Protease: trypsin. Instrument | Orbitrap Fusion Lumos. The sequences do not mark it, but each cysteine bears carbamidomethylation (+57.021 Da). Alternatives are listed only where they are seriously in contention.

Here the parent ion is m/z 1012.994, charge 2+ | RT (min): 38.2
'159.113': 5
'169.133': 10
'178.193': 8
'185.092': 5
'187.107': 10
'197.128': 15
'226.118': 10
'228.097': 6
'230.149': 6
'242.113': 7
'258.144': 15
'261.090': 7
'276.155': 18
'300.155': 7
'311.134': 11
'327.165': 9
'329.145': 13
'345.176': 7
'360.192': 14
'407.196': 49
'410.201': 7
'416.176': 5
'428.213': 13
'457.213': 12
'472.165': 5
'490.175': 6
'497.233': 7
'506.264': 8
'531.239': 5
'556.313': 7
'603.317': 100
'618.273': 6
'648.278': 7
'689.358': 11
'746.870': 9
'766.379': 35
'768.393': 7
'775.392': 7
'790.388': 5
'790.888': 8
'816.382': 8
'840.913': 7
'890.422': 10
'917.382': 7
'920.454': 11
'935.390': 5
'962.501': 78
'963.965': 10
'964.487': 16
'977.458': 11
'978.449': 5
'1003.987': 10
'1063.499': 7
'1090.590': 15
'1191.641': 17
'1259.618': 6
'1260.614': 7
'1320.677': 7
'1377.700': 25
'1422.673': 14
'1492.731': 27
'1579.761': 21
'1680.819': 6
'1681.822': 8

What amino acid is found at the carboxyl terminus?
K = lysine.

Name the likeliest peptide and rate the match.
VSGTTSN[+0.9840]GETKPVYPVMEK
Conf.: 0.99

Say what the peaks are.
y2 = 276.155, y3 = 407.196, y4 = 506.264, y5 = 603.317, y6 = 766.379, y8 = 962.501, y9 = 1090.590, y10 = 1191.641, y11 = 1320.677, y12 = 1377.700, y12 2+ = 689.358, y13 = 1492.731, y13 2+ = 746.870, y14 = 1579.761, y14 2+ = 790.388, y15 = 1680.819, y15 2+ = 840.913, b2 = 187.107, b4 = 345.176, b7 = 648.278, b10 = 935.390, b11 = 1063.499, b13 = 1259.618, b14 = 1422.673, y2-H2O = 258.144, b3-H2O = 226.118, b4-H2O = 327.165, b5-H2O = 428.213, b10-H2O = 917.382, a2 = 159.113, precursor-H2O 2+ = 1003.987, int PV-CO = 169.133, int PV = 197.128, int TK = 230.149, int ME = 261.090, int PVY = 360.192, int PVME = 457.213, int PVYPV = 556.313, y14 2+ 13C = 790.888, b13 13C = 1260.614, y15 13C = 1681.822

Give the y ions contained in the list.
y2, y3, y4, y5, y6, y8, y9, y10, y11, y12, y13, y14 and y15.

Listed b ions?
b2, b4, b7, b10, b11, b13 and b14.